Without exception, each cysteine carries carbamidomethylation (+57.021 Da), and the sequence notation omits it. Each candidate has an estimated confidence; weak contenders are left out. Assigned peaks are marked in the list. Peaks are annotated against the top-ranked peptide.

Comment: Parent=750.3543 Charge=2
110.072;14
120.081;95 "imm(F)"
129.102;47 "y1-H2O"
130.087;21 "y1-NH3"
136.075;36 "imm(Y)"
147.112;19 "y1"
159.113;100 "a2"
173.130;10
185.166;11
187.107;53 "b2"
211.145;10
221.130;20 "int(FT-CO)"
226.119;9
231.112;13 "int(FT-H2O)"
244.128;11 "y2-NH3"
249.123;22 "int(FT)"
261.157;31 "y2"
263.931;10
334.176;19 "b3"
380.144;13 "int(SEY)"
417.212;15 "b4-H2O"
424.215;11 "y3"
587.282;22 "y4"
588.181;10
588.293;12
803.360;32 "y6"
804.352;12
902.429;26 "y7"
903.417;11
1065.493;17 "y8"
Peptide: SVFTYVSEYYNK
Estimated probability: 99%
Mods: none | Calculated monoisotopic mass: 1498.6980 Da | Intensity explained: 85% | Bond coverage: 9 of 11 | Protein: Uncharacterized protein (H312_00287, A0A059F5J5) | Protein positions: 220-231 | Precursor neutral mass: 1498.694 Da

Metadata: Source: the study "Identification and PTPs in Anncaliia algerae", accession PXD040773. The specimen is from Anncaliia algerae. The sample: material: purified polar tubes from germinated spores; extract: total extract: 2.5% SDS with 100 mM DTT. The protease used was trypsin. Acquired on Q Exactive HF with HCD.